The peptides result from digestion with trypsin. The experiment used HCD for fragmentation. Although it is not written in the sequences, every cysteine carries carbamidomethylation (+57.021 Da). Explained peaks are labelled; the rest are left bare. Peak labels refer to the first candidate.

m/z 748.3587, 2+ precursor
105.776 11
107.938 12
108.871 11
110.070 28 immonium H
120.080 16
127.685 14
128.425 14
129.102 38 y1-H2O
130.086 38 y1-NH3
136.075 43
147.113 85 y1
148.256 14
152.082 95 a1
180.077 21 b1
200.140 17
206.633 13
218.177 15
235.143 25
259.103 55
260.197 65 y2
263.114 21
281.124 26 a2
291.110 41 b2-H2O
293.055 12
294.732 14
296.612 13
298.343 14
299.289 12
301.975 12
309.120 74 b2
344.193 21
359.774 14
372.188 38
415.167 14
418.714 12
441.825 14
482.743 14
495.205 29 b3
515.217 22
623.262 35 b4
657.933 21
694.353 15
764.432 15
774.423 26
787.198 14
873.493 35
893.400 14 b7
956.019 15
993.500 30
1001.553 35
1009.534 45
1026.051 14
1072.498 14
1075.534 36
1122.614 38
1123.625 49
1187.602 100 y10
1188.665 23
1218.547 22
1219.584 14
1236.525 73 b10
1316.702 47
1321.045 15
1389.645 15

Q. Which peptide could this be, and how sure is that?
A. [+42.0106]-HEWQVNGLDDIK [firm]

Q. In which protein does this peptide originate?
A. Cofilin-2 (CFL2, Q9Y281), residues 133 to 144.

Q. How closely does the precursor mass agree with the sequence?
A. The expected m/z is 748.3624, making the error -5.0 ppm.

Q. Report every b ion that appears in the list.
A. b1, b2, b3, b4, b7 and b10.